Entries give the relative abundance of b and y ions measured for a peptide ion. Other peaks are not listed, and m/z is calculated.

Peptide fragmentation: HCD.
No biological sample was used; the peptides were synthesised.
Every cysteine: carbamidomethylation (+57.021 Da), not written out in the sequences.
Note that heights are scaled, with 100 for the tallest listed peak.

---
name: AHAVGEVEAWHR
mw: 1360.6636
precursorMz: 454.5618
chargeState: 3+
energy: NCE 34
mz: [156.593, 175.119, 209.103, 249.632, 280.140, 283.140, 285.151, 312.178, 349.672, 379.209, 399.206, 436.230, 492.238, 498.257, 565.273, 569.294, 577.291, 664.341, 698.337, 793.384, 797.405, 983.469]
ab: [7.4, 99.2, 100.0, 9.5, 55.8, 11.0, 23.1, 62.9, 13.5, 23.0, 11.4, 23.4, 13.1, 93.0, 94.1, 99.2, 9.6, 33.9, 87.0, 14.2, 16.2, 25.4]
ann: ["y2(2+)", "y1", "b2", "y3(2+)", "b3", "b6(2+)", "y4(2+)", "y2", "y5(2+)", "b4", "y6(2+)", "b5", "y8(2+)", "y3", "b6", "y4", "y10(2+)", "b7", "y5", "b8", "y6", "y8"]

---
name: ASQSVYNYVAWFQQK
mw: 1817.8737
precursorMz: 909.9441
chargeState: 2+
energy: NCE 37
mz: [147.113, 159.076, 275.171, 287.135, 374.167, 403.230, 473.235, 550.298, 636.299, 736.378, 750.342, 807.415, 906.483, 913.405, 1069.547, 1183.589, 1346.653, 1445.721, 1532.753]
ab: [13.2, 15.4, 38.2, 17.2, 27.9, 29.1, 4.2, 100.0, 2.4, 63.9, 1.1, 64.9, 27.3, 3.3, 14.2, 12.8, 18.6, 2.8, 2.7]
ann: ["y1", "b2", "y2", "b3", "b4", "y3", "b5", "y4", "b6", "y5", "b7", "y6", "y7", "b8", "y8", "y9", "y10", "y11", "y12"]

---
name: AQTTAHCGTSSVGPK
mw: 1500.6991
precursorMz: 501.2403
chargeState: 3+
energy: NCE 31
mz: [147.113, 200.103, 244.166, 301.187, 446.713, 487.287, 515.243, 550.761, 574.320, 601.285, 651.809, 678.304, 715.838, 732.389, 892.419, 1029.478]
ab: [5.9, 23.3, 3.7, 8.5, 4.5, 3.3, 25.2, 13.5, 4.3, 17.8, 100.0, 3.2, 4.6, 11.4, 19.4, 5.0]
ann: ["y1", "b2", "y2", "y3", "y9(2+)", "y5", "y10(2+)", "y11(2+)", "y6", "y12(2+)", "y13(2+)", "b14(2+)", "y14(2+)", "y8", "y9", "y10"]